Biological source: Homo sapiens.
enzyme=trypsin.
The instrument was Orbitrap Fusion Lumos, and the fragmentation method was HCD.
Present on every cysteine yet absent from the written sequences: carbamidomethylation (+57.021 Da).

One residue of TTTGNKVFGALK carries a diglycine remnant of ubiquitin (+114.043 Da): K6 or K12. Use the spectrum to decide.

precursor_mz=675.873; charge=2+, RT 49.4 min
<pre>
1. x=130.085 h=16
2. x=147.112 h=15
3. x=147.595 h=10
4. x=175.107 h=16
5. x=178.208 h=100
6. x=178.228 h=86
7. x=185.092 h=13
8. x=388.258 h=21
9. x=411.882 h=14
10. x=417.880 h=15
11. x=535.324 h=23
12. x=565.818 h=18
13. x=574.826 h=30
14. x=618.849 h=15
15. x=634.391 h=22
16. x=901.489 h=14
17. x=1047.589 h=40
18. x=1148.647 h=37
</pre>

The site is K6, and the peptide is written TTTGNK[+114.0429]VFGALK. The modification must be on K6, not on K12, to fit y4 at 388.258, y5 at 535.324 and y6 at 634.391.

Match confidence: 99%
What each peak is:
130.085: y1-NH3
147.112: y1
175.107: a2
185.092: b2-H2O
388.258: y4
535.324: y5
565.818: y10-H2O^2+
574.826: y10^2+
634.391: y6
1047.589: y9
1148.647: y10